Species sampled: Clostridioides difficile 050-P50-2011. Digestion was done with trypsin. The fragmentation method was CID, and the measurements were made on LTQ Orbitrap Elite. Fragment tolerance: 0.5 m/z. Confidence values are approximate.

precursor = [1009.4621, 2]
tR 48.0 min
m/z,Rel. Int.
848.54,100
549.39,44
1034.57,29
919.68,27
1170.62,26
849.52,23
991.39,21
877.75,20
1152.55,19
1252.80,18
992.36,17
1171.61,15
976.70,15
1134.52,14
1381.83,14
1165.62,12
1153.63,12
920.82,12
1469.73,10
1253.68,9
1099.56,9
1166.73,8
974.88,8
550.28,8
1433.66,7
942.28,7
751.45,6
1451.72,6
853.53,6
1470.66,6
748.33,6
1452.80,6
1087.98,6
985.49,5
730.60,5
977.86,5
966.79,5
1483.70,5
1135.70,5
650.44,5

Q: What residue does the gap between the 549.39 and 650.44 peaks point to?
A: The gap comes to 101.05. The residue that fits is threonine (T), residue mass 101.05.

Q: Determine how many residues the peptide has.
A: The peptide has 18 residues.

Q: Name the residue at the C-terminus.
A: Arginine [R].

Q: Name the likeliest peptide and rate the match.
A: TYIGTTESMDAPTTPNYR
ID confidence: confident

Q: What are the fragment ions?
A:
- 549.39: y4
- 550.28: y4 13C
- 650.44: y5
- 748.33: b7-H2O
- 751.45: y6
- 848.54: y7
- 849.52: y7 13C
- 853.53: b8
- 877.75: y16++
- 919.68: y8
- 920.82: y8 13C
- 1034.57: y9
- 1099.56: b10
- 1152.55: b11-H2O
- 1153.63: b11-H2O 13C
- 1165.62: y10
- 1166.73: y10 13C
- 1170.62: b11
- 1171.61: b11 13C
- 1252.80: y11
- 1253.68: y11 13C
- 1381.83: y12
- 1451.72: b14-H2O
- 1452.80: b14-H2O 13C
- 1469.73: b14
- 1470.66: b14 13C

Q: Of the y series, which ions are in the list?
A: y4, y5, y6, y7, y8, y9, y10, y11, y12 and y16.

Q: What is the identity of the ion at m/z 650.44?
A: The peak at m/z 650.44 comes from y5, that is, the last 5 residues (TPNYR), charge 1+.

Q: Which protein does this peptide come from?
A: Calcium-binding adhesion protein (SAMEA1402399_00753, A0AB74Q8X4), residues 715 to 732; the same sequence is also encoded elsewhere (other genes: 5).

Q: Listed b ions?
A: b8, b10, b11 and b14.